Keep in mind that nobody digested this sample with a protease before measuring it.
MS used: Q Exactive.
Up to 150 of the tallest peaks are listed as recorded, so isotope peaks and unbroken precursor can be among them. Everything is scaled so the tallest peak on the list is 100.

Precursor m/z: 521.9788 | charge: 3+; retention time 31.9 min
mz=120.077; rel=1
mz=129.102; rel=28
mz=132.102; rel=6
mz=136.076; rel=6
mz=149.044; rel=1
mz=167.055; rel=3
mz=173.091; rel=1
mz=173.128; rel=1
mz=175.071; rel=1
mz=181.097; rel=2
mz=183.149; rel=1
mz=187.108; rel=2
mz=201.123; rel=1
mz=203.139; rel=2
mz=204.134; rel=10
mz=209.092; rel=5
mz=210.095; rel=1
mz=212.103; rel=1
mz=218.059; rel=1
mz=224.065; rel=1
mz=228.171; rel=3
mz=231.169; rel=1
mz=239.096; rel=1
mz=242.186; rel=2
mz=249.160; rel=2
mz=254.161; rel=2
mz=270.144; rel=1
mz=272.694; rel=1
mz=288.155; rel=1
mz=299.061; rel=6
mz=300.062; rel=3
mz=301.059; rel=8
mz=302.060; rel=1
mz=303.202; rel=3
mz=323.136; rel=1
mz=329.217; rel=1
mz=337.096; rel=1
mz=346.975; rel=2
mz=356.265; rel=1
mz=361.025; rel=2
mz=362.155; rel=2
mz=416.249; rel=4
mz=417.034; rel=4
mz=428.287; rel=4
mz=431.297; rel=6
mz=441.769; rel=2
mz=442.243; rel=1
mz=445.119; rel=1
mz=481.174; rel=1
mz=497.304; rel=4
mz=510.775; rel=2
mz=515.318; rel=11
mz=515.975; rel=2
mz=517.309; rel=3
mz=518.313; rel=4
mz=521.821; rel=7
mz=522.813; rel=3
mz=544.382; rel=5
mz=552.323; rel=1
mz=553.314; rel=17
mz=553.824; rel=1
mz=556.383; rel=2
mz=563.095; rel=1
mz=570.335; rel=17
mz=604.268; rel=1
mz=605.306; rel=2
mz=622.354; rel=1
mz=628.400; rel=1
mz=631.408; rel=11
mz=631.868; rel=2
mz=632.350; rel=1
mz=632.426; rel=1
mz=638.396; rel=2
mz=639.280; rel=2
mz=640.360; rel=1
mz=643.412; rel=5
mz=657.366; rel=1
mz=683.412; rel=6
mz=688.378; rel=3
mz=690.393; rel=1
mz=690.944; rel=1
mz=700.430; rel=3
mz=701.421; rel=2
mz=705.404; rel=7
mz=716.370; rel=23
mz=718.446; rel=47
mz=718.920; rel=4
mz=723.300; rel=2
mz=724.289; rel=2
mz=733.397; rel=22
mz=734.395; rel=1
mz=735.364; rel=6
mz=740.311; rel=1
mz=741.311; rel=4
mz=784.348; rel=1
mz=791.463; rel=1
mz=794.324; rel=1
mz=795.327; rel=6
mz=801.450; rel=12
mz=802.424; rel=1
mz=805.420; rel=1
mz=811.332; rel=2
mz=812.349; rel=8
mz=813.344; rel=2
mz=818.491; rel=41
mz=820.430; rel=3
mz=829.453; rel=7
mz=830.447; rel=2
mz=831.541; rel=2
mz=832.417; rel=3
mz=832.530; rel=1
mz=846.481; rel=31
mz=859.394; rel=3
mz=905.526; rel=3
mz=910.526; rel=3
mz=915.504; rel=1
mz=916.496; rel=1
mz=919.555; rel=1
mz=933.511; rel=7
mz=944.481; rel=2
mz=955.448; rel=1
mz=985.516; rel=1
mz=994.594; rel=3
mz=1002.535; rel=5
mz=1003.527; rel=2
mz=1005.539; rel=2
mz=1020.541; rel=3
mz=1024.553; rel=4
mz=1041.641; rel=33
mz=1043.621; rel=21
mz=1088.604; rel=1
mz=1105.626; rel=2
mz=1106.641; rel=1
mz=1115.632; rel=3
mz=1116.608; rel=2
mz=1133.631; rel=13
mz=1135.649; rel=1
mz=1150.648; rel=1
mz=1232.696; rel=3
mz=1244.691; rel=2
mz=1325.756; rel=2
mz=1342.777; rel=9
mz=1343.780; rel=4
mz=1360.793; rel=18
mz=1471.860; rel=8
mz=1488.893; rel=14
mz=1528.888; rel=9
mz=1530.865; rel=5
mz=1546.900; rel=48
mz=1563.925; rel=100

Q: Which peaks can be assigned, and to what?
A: precursor+ at 1563.925, y7+ at 718.446, a7+ at 818.491, b7+ at 846.481, b6-NH3+ at 716.370, b6+ at 733.397, b12+ at 1360.793, b5-NH3+ at 553.314, b5+ at 570.335, b13+ at 1488.893, b10+ at 1133.631, y6+ at 631.408, y2+ at 204.134, b12-H2O+ at 1342.777, b13-NH3+ at 1471.860, a6+ at 705.404, b7-NH3+ at 829.453, b8+ at 933.511, Imm-Y at 136.076, y4+ at 431.297, b9-H2O+ at 1002.535, y5+ at 544.382, internal SSLK at 416.249, b12-H2O+ iso1 at 1343.780, internal SLKV at 428.287, y3+ at 303.202, y7-H2O+ at 700.430, y9+ at 994.594, b10-H2O+ at 1115.632, b9+ at 1020.541, precursor-H2O+++ at 515.975, b10-NH3+ at 1116.608, b11-NH3+ at 1244.691, b9++ at 510.775, y2-NH3+ at 187.108, y7-NH3+ at 701.421, internal GRLD at 442.243, b11-H2O++ at 622.354, internal KVK at 356.265, b5-H2O+ at 552.323, b8-H2O+ at 915.504, internal LSS-H2O at 270.144, internal SLK at 329.217, b6+ iso1 at 734.395, y5++ at 272.694, internal LSS at 288.155

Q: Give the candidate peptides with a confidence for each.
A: KGRLDYLSSLKVKG
Probability: 0.99

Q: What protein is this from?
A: Amino acid transporter heavy chain SLC3A2 (SLC3A2, P08195), residues 245 to 258.

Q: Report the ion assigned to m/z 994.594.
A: The ion at m/z 994.594 is y9+, corresponding to the last 9 residues (YLSSLKVKG), charge 1+.

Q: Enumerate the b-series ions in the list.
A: b5, b6, b7, b8, b9, b10, b12 and b13.

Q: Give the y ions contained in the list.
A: y2, y3, y4, y5, y6, y7 and y9.